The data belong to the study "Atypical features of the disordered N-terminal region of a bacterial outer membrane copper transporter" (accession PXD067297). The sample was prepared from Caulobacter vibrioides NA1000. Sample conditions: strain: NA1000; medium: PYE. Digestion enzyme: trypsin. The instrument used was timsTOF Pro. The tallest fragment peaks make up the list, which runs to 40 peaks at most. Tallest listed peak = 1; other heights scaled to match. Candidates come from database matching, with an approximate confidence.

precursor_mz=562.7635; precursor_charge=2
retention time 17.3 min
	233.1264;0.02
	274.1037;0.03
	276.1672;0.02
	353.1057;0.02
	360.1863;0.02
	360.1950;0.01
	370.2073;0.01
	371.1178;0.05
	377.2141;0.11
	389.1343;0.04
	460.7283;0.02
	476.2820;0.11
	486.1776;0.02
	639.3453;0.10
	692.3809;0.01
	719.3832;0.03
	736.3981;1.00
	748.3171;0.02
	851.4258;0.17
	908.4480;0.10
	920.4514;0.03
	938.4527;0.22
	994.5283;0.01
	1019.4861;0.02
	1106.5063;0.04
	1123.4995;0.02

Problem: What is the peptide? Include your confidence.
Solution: DASDPYVTTR (99%)

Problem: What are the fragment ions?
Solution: 276.1672 (y2); 377.2141 (y3); 476.2820 (y4); 639.3453 (y5); 736.3981 (y6); 851.4258 (y7); 938.4527 (y8); 274.1037 (b3); 389.1343 (b4); 486.1776 (b5); 748.3171 (b7); 360.1863 (y3-NH3); 920.4514 (y8-H2O); 460.7283 (y8-H2O^2); 371.1178 (b4-H2O)

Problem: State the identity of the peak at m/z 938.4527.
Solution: m/z 938.4527 is due to y8, that is, the last 8 residues (SDPYVTTR), charge 1+.